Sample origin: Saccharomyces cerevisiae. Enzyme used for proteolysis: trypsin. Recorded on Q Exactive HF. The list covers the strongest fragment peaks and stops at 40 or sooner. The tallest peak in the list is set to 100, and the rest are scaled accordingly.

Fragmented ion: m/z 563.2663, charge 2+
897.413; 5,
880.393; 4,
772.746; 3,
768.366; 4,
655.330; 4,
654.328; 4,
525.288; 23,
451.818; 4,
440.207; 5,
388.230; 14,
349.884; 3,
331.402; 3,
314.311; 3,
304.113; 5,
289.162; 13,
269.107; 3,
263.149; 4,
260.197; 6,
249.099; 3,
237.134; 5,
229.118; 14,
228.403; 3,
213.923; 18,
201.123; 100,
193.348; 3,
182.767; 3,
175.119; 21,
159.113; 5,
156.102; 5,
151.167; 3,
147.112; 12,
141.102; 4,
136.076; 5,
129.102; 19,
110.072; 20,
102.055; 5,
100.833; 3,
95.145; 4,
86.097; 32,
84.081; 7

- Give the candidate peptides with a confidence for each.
  DIENEHVNR (99%)

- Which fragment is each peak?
  a2: 201.12
imm(L/I): 86.10
y4: 525.29
y1: 175.12
imm(H): 110.07
b2: 229.12
y3: 388.23
y2: 289.16
y7: 897.41
int. HV: 237.13
imm(E): 102.06
y7-18^2+: 440.21
y7-17: 880.39
y6: 768.37
y4^2+: 263.15
y5: 654.33

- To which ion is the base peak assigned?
  Identity of m/z 201.123: a2 - the first 2 residues (DI), charge 1+, minus CO.